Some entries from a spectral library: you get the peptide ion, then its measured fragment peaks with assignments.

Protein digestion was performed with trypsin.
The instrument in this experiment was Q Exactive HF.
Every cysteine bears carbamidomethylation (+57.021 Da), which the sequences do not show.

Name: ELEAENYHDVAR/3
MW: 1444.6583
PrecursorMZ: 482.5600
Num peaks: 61
120.081 28
129.066 13
129.102 25
130.050 7
136.076 25 imm(Y)
141.066 8
147.113 4
155.081 23
170.118 4
173.092 23 int EA-CO
175.119 20 y1
183.077 18 int EA-H2O
197.129 100
201.087 20 int EA
215.139 67 a2
216.100 3 int EN-CO
225.123 29 b2-H2O
226.083 8 int EN-H2O
229.129 4 y2-NH3
243.135 11 b2
244.093 7 int EN
246.157 12 y2
250.120 6
283.144 9
299.160 33 y5++
301.129 4 int YH
312.120 3
315.128 7 int AEN
325.484 3
326.173 5
345.225 25 y3
354.166 8 b3-H2O
370.148 3
380.690 16 y6++
385.684 10
420.685 4
421.189 4
426.163 5
429.200 6 y7-NH3++
431.009 4
437.711 26 y7++
443.200 6
460.250 45 y4
493.228 34 y8-H2O++
502.235 15 y8++
507.717 12
519.744 5
520.737 4
526.207 3
529.242 5 y9-NH3++
537.753 34 y9++
543.240 7
584.759 12
589.239 3
593.265 25 y10-H2O++
597.310 57 y5
602.276 9 y10++
760.377 24 y6
773.374 13
874.419 23 y7
1003.451 8 y8
Match probability: 0.99

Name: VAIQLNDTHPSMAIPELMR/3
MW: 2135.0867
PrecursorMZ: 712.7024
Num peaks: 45
120.081 43
123.104 7
129.103 27
130.065 17
130.087 11
136.076 27
143.118 25 a2
147.114 11
157.134 13
159.092 8
171.113 26 b2
175.120 26 y1
187.146 8
215.139 8
235.107 33
242.151 29
263.102 10
279.424 7
313.188 10 int AIQ
323.181 11
356.187 8
374.487 8
412.252 10 b4
419.240 8 y3
478.269 27
578.337 16
612.647 9
629.292 9
637.352 12
645.339 28 y5
664.307 10
696.357 9
789.414 31
790.416 42
806.888 11
829.471 9 y7
862.923 13 y15++
863.437 15
918.453 21 y16-NH3++
918.947 30 y16-NH3++ isotope
926.965 11 y16++
927.456 17
960.491 13 y8
1019.520 13
1144.591 100 y10
Match probability: 0.99